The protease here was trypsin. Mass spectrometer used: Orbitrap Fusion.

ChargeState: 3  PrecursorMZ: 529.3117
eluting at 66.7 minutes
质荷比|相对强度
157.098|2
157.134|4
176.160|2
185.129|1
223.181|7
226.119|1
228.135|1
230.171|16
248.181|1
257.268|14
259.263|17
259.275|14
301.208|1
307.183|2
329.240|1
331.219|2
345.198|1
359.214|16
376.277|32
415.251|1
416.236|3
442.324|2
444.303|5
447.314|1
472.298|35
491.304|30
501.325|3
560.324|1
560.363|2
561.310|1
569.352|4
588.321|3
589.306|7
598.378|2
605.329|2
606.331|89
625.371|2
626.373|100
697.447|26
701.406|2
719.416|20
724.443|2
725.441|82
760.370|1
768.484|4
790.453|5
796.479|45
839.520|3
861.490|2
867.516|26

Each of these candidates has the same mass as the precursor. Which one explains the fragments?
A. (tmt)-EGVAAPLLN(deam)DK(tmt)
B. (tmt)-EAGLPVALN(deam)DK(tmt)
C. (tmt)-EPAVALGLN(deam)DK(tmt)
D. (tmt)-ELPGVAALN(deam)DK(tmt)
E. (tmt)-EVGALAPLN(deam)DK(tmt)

Option D: (tmt)-ELPGVAALN(deam)DK(tmt). The matched b and y ions number 7 for A, 8 for B, 7 for C, 13 for D and 6 for E.

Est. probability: 99%
Annotated peaks: 626.37 (b4), 606.33 (y3), 725.44 (b5), 796.48 (b6), 472.30 (b2), 376.28 (y1), 491.30 (y2), 697.45 (a5), 867.52 (b7), 719.42 (y4), 359.21 (b1), 230.17 (whole tag), 589.31 (y3-NH3), 790.45 (y5), 444.30 (a2), 157.13 (internal-AL-CO), 569.35 (b3), 768.48 (a6), 588.32 (y3-H2O), 839.52 (a7), 331.22 (a1), 861.49 (y6), 598.38 (a4), 701.41 (y4-H2O), 157.10 (internal-GV), 228.14 (internal-GVA), 185.13 (internal-AL)